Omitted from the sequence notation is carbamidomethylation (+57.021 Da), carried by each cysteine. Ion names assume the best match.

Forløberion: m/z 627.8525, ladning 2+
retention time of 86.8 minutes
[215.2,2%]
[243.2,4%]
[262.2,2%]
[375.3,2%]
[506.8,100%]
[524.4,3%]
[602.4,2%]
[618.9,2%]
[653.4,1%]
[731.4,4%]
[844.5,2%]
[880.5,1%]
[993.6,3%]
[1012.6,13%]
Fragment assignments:
  262.2 y2
  375.3 y3
  602.4 y5
  731.4 y6
  844.5 y7
  1012.6 y9
  506.8 y9(2+)
  243.2 b2
  524.4 b5
  653.4 b6
  880.5 b8
  993.6 b9
  215.2 a2
Shortlist:
* LEPALENIISR (prob. 0.99)
Mods: none | Error: -6.0 ppm | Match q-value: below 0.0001 | Protein: Pyruvate phosphate dikinase AMP/ATP-binding domain-containing protein (AB1Y20_016563, A0AB34IA73) | Location: 36-46 | Observed mass: 1253.690 Da | Residues the ladder does not order: L1-E2, P3-A4, N7-I8, S10-R11

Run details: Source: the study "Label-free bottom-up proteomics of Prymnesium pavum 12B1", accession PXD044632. Source species: Prymnesium parvum. The proteins underwent trypsin digestion. MS2 spectra: CID, acquired on Orbitrap Fusion. Fragment masses are of low resolution, good to about 0.5 m/z.